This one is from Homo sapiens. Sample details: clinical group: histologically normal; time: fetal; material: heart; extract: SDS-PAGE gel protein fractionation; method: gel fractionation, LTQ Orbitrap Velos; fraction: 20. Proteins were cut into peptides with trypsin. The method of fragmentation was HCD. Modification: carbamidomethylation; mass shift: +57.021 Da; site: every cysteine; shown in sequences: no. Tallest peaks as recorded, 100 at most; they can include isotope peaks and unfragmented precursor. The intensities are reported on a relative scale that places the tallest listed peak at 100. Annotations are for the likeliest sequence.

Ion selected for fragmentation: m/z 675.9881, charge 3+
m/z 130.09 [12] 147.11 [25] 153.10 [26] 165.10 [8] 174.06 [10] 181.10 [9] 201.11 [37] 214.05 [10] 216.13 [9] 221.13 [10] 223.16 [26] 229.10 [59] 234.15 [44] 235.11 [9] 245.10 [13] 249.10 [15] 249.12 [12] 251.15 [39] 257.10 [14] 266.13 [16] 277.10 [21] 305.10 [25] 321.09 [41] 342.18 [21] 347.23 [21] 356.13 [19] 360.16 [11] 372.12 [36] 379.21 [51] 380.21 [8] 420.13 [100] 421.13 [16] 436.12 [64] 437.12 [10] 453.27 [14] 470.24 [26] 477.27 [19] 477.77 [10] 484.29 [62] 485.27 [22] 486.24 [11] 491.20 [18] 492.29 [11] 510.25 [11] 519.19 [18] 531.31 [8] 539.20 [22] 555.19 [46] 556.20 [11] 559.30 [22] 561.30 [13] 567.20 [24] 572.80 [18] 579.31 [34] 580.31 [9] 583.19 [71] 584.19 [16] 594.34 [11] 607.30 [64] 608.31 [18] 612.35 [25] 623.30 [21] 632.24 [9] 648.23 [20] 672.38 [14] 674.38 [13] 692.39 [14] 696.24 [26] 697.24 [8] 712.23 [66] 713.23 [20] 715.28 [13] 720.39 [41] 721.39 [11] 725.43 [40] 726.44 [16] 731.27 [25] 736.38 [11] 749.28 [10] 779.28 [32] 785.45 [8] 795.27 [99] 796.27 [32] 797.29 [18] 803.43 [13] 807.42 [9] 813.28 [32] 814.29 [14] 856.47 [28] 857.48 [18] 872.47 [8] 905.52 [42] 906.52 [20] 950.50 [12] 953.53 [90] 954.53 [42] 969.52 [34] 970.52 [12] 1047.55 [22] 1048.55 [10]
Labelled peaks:
y1-17: 130.09
y1: 147.11
b1: 174.06
y2-18: 216.13
y2: 234.15
b2-64: 257.10
b2: 321.09
internal LPM: 342.18
y3: 347.23
b3-64: 372.12
internal LQH: 379.21
internal LQH M+1: 380.21
b3: 436.12
b3 M+1: 437.12
internal PMLQ: 470.24
y8^2: 477.27
y8^2 M+1: 477.77
y4: 484.29
internal LQHI: 492.29
internal MLQH: 510.25
b4-64: 519.19
a4: 555.19
a4 M+1: 556.20
b4: 583.19
b4 M+1: 584.19
y5-18: 594.34
internal PMLQH: 607.30
internal PMLQH M+1: 608.31
y5: 612.35
b5-64: 648.23
b5: 712.23
b5 M+1: 713.23
internal PMLQHI: 720.39
internal PMLQHI M+1: 721.39
y6: 725.43
y6 M+1: 726.44
b6-64: 749.28
b6-18: 795.27
b6-18 M+1: 796.27
b6: 813.28
b6 M+1: 814.29
y7: 856.47
y7 M+1: 857.48
y8: 953.53
y8 M+1: 954.53
Candidates:
1) (ac)-MM(ox)DFETFLPMLQHISK - 0.70
2) (ac)-M(ox)MDFETFLPMLQHISK - 0.30
Same sequence; the site is what is uncertain.
Source protein: Myosin light chain 3 (MYL3, P08590)
Species: Homo sapiens